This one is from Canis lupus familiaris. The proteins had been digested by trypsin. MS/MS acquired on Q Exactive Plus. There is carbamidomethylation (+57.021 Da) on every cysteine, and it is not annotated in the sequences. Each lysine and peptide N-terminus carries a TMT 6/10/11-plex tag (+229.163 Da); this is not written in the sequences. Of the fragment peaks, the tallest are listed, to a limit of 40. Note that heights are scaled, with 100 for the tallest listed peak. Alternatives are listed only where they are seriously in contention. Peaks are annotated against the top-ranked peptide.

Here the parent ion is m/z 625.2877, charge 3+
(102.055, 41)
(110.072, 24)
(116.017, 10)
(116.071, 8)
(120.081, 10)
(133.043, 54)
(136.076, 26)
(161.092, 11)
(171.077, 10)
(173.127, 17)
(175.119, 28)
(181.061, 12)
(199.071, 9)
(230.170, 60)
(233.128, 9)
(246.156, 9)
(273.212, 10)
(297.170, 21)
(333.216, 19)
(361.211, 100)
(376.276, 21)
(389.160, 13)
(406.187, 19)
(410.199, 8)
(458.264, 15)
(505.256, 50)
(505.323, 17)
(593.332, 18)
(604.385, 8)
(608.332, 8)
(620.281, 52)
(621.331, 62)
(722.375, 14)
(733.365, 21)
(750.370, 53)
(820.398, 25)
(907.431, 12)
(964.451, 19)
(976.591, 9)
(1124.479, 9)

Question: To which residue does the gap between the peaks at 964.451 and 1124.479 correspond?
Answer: It works out to 160.028, which fits cysteine (C) with carbamidomethylation (residue mass 160.031).

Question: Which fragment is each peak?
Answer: y1+ +R 175.119; y2+ +A 246.156; y3+ +C 406.187; y4+ +V 505.256; y5+ +D 620.281; y6+ +L 733.365; y7+ +S 820.398; y8+ +S 907.431; y9+ +G 964.451; y10+ +C 1124.479; b1+ +M 361.211; b2+ +P 458.264; b3+ +Y 621.331; b4+ +E 750.370; y3-NH3+ 389.160; a1+ 333.216; a3+ 593.332; a4+ 722.375; immonium E 102.055; immonium C(cam) 133.043; immonium Y 136.076; whole tag 230.170

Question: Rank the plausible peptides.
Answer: MPYECGSSLDVCAR
Confidence in the match: 0.99

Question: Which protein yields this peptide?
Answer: Complement component C7 (C7, A0A8P0T2K7), residues 718 to 731 (shared; other genes: 7).

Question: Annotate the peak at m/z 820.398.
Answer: The ion observed at m/z 820.398 is y7+. It represents the last 7 residues (SLDVCAR), charge 1+.